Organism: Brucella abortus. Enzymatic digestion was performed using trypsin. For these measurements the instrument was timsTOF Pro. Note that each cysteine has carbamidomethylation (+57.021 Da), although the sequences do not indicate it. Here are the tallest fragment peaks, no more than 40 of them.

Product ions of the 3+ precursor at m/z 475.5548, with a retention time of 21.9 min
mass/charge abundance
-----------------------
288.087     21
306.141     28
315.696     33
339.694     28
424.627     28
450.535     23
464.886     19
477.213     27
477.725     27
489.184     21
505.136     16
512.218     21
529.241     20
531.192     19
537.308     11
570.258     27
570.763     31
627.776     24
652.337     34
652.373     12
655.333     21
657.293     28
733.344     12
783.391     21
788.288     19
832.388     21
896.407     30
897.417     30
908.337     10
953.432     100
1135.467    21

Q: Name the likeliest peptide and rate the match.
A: IGDWGDEDYARK (99%)

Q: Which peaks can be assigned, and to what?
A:
- y8, 953.43
- y5, 652.34
- y9++ isotope, 570.76
- y7 isotope, 897.42
- y7, 896.41
- y8++, 477.21
- y9++, 570.26
- y10++, 627.78
- b5, 529.24
- y4, 537.31

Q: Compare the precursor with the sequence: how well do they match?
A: A theoretical m/z of 475.5529 puts the error at +4.0 ppm.

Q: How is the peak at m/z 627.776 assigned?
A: m/z: 627.776 | Ion: y10++ | Description: the last 10 residues (DWGDEDYARK), charge 2+